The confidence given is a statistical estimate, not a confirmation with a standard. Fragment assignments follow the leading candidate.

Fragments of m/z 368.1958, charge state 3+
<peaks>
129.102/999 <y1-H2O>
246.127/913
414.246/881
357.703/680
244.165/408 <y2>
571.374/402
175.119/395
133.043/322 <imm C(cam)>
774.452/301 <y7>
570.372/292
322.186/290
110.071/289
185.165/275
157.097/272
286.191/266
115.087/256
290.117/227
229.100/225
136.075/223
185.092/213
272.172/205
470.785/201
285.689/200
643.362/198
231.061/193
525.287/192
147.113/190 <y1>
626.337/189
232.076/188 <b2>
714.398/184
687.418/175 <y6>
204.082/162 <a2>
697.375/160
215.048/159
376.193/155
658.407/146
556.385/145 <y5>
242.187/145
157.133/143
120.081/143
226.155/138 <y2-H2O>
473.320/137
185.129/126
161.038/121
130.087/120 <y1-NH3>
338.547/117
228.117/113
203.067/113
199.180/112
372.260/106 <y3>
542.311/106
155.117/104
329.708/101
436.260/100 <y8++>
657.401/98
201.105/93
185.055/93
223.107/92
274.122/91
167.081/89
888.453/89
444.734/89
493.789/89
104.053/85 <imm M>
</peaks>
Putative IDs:
1. AC(cam)PSMALKPK, probability 90%
Mods: carbamidomethylation on C2 | Formula: C47H83N13O13S2 | Calculated mass: 1101.5675 Da | Error: -1.7 ppm | Backbone bonds with an ion: 7 of 9 | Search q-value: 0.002 | Residues the ladder does not order: A1-C2, A6-L7

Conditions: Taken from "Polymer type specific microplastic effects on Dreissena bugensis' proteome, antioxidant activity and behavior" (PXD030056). Species sampled: Dreissena rostriformis bugensis. The enzyme used for digestion was trypsin. The instrument used was Q Exactive HF-X.